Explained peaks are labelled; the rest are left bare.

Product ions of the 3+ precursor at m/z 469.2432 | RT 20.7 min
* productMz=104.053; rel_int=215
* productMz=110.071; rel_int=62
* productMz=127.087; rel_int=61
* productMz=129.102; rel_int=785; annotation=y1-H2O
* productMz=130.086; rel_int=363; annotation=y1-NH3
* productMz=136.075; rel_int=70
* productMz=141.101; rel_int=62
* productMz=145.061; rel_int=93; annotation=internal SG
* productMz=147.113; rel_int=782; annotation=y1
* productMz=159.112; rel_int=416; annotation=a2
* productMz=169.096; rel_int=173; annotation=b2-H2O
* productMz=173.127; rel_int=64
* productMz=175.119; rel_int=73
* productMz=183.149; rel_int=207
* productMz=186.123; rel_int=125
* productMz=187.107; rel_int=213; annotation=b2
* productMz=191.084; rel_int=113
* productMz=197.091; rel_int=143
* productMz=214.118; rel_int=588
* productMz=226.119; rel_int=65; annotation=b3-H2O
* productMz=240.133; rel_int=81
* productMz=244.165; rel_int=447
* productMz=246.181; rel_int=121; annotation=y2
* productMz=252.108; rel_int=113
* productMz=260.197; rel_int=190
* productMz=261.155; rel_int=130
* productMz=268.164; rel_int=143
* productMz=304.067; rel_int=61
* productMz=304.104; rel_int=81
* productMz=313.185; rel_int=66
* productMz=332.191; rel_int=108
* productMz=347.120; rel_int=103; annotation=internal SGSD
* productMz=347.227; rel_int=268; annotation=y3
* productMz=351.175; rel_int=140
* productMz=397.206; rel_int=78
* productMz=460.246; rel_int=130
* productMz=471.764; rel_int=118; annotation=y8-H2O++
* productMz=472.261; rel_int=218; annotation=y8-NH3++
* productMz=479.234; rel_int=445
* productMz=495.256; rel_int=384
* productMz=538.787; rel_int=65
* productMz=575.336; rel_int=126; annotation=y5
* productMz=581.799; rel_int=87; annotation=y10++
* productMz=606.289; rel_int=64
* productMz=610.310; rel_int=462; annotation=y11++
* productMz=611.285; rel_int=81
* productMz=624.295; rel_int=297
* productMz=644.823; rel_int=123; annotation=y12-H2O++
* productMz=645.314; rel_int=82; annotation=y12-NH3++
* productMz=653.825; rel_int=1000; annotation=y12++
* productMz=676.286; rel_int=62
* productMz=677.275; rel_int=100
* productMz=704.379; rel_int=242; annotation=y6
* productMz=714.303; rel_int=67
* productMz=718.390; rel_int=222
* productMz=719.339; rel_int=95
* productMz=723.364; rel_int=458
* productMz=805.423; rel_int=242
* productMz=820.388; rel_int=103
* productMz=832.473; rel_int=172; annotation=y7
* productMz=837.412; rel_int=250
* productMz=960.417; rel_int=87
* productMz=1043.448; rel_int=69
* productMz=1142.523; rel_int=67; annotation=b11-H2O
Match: VSGSDQKELDTVK, high, 99%
Formula: C58H100N16O24 | Calculated mass: 1404.7096 Da | Bond coverage: 9 of 12 | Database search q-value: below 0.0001 | From protein: DUF2853 domain-containing protein (SAMN05192540_2597, A0A1H4QJM1) | Residues: 47-59 | Neutral mass: 1404.708 Da | Order not shown by the fragments: S4-Q6, L9-D10

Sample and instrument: The sample was sourced from Maribacter sp. MAR_2009_72. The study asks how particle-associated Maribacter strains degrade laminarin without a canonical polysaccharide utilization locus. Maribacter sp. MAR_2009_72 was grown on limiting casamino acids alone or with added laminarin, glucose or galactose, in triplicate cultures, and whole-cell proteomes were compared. Sample conditions: strain: MAR_2009_72 (DSM 29384); material: cells; medium: HaHa_100V with 0.3 g/L casamino acids; treatment: galactose; dose: 2 g/L; time: harvest at OD600 0.25. The enzyme used for digestion was trypsin. MS/MS on Q Exactive HF, fragmentation by HCD.